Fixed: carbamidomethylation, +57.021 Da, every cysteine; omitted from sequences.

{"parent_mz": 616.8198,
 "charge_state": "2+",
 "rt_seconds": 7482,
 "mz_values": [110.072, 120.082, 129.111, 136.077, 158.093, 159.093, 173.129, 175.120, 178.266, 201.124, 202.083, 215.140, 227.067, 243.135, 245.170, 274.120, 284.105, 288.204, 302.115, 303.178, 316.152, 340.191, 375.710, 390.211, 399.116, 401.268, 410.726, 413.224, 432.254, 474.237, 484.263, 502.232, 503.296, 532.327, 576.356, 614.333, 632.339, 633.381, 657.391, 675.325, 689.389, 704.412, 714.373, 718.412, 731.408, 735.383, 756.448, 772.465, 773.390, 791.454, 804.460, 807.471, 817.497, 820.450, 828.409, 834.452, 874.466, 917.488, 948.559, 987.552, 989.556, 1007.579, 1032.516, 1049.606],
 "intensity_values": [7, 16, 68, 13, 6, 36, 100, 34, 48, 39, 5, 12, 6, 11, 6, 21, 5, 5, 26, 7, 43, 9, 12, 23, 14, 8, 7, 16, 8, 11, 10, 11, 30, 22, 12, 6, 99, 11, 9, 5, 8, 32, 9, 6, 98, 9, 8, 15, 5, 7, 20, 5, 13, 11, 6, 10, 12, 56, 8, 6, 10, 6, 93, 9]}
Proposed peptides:
  SLDWVELSQR | 0.99
Mods: none
Source protein: 1,4-alpha-glucan branching enzyme GlgB 2 (glgB2, Q2JZ21)
Residues: 270-279
Taxon: Rhizobium etli
Observed mass: 1231.625 Da
Identified fragments: y1-NH3 = 158.09, imm W = 159.09, a2 = 173.13, y1 = 175.12, b2 = 201.12, int(EL-CO) = 215.14, int(EL) = 243.14, int(DW-CO) = 274.12, int(DW) = 302.12, y2 = 303.18, b3 = 316.15, y3 = 390.21, a4 = 474.24, b4 = 502.23, y4 = 503.30, y5-H2O = 614.33, y5 = 632.34, y6 = 731.41, y7 = 917.49, y8 = 1032.52

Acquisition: Taxonomy: Rhizobium etli CFN 42. The sample: strain: CFN42; material: bacteroids from root nodules; setting: symbiosis with Phaseolus vulgaris; time: 18 days post-inoculation. Enzyme: trypsin. Run on LTQ, fragmented with HCD.